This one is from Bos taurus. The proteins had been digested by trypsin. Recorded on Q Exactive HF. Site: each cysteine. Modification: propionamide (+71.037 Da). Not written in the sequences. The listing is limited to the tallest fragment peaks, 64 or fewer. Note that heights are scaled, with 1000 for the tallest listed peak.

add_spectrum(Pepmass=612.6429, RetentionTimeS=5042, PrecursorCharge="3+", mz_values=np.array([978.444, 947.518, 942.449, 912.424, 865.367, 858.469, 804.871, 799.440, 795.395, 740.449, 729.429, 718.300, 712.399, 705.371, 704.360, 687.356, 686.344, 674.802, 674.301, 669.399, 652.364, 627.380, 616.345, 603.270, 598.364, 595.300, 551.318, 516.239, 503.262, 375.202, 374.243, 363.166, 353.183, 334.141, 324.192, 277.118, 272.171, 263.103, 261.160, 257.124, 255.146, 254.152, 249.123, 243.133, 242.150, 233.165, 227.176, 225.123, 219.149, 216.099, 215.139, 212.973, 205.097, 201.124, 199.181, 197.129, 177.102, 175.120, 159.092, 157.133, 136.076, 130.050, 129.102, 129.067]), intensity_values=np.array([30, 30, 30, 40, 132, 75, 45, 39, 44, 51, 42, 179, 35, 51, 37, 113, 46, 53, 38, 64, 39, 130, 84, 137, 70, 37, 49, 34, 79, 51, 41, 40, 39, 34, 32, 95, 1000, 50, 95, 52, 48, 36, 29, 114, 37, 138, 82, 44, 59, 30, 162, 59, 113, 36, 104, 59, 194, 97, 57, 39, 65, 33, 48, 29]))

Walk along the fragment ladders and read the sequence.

The precursor has m/z 612.6429 and charge 3+, which gives a neutral mass of 1834.907 Da.

y fragments, read from the C-terminus, starting with one water and one proton (19.018):
y1 175.120: +156.102 = R
y2 272.171: +97.051 = P
y4 516.239: +244.068 = maybe D + E; order not shown
y5 603.270: +87.031 = S
y6 718.300: +115.030 = D
y7 865.367: +147.067 = F
y8 978.444: +113.077 = L/I
Remainder from the last y ion to MH+: 857.47 = a stretch of undetermined residues

Take a proton (1.007) as the start and read the b series from the N-terminus:
b? 375.202: +374.195 = a stretch of undetermined residues
b? 503.262: +128.060 = Q
b? 616.345: +113.083 = L/I
b? 729.429: +113.084 = L/I
b? 858.469: +129.040 = E

Reading, N- to C-terminus: [gap 374.195]QLLELFDS[gap 244.068]PR (unresolved stretches are given as masses). I and L are not distinguished.

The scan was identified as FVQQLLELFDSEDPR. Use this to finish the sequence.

FVQ accounts for the 374.195 gap (calc. 374.195).
ED accounts for the 244.068 gap (calc. 244.070).
The peptide's calculated mass is 1834.910 Da.

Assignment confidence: firm
Fragment ions: {"175.12": "y1", "199.18": "internal-LL-CO", "215.14": "internal-LE-CO", "219.15": "a2", "225.12": "internal-LE-H2O", "227.18": "internal-LL", "233.17": "internal-LF-CO", "242.15": "internal-QL", "243.13": "internal-LE", "255.15": "y2-NH3", "257.12": "internal-QQ", "261.16": "internal-LF", "263.10": "internal-FD", "272.17": "y2", "375.20": "b3", "503.26": "b4", "516.24": "y4", "603.27": "y5", "616.35": "b5", "712.40": "b6-NH3", "718.30": "y6", "729.43": "b6", "795.40": "y13²⁺", "858.47": "b7", "865.37": "y7", "978.44": "y8"}